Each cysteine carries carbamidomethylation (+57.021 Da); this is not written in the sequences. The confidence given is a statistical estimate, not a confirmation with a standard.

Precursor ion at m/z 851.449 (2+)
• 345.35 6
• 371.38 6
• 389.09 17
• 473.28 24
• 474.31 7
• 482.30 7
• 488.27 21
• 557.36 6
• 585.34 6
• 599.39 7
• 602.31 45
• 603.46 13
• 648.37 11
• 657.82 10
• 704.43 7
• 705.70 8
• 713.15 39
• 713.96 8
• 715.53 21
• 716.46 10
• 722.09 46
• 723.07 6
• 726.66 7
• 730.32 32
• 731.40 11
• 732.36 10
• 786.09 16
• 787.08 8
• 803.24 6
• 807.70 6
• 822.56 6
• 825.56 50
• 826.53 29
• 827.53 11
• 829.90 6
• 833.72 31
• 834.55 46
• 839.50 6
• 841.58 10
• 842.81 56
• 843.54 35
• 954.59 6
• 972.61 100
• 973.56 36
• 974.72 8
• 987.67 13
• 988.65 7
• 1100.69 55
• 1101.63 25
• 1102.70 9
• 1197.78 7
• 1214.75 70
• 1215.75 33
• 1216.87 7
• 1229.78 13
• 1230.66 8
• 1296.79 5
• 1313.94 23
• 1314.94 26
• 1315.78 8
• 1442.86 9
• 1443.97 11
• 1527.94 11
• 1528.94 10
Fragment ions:
345.35  y3 +AVR
473.28  y4 +Q
715.53  y6 +IE
843.54  y7 +Q
972.61  y8 +E
1100.69  y9 +K
1214.75  y10 +N
1313.94  y11 +V
657.82  y11++
1442.86  y12 +E
722.09  y12++
786.09  y13++ +K
389.09  b3 +MKE
488.27  b4 +V
730.32  b6 +NK
987.67  b8 +EQ
1229.78  b10 +IE
1527.94  b13 +QAV
954.59  y8-H2O
1197.78  y10-NH3
1296.79  y11-NH3
371.38  b3-H2O
841.58  b7-H2O
602.31  y5 or b5
842.81  precursor-H2O++
474.31  y4 isotope
716.46  y6 isotope
731.40  b6 isotope
973.56  y8 isotope
988.65  b8 isotope
1101.63  y9 isotope
1215.75  y10 isotope
1230.66  b10 isotope
1528.94  b13 isotope
Rank 1: MKEVNKEQIEQAVR (99%)
Mods: none
Formula: C71H124N22O24S
Calculated monoisotopic mass: 1700.8880 Da
Share of listed intensity explained: 66%
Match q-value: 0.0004
From protein: GTP cyclohydrolase 1 (folE, P19465)
Taxon: Bacillus subtilis
Precursor neutral mass: 1700.883 Da

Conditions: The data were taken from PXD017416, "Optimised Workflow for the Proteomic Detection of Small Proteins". Sample origin: Bacillus subtilis subsp. subtilis str. 168. Sample details: strain: 168 trp+; material: cells (intracellular proteins); extract: Arg-C digest; method: LTQ Orbitrap Elite, CID. Fragmentation was carried out by CID. Fragments were measured at unit resolution, so match them within 0.5 m/z.